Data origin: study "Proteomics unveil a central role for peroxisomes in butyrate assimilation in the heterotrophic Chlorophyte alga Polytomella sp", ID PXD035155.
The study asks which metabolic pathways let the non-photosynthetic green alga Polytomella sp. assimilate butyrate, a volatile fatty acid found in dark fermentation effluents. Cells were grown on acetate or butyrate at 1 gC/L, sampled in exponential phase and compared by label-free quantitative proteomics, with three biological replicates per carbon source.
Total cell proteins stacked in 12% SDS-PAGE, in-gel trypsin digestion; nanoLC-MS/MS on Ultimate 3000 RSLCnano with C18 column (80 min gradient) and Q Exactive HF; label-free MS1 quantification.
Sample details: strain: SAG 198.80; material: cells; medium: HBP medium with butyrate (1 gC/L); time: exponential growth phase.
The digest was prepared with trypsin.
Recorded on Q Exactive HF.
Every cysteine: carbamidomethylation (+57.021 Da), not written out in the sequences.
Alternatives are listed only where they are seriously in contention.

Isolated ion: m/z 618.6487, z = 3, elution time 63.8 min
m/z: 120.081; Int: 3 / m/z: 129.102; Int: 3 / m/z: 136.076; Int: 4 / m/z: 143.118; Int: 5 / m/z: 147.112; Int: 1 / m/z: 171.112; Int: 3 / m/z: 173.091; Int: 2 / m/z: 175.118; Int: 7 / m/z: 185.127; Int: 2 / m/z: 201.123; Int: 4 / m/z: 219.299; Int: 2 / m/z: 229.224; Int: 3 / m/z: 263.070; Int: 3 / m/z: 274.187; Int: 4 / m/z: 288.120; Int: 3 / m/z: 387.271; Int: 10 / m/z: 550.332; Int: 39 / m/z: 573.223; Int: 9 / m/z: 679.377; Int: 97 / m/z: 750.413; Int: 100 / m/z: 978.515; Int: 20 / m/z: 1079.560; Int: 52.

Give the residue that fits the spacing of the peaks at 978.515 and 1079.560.
The gap is 101.045, which matches threonine (T), residue mass 101.048.

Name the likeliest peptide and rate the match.
  GLSADM[Oxidation]LATDLAEYLVR | 0.99

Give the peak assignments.
- 175.118: y1
- 274.187: y2
- 387.271: y3
- 550.332: y4
- 679.377: y5
- 750.413: y6
- 978.515: y8
- 1079.560: y9
- 171.112: b2
- 573.223: b6-18
- 143.118: a2
- 173.091: int(AT)
- 185.127: int(LA)
- 201.123: int(LS)
- 263.070: int(DM[Oxidation])
- 288.120: int(ATD)
- 136.076: imm(Y)

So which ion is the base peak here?
At m/z 750.413: y6, corresponding to the last 6 residues (AEYLVR), charge 1+.

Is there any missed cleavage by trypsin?
The peptide contains none.

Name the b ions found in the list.
b2.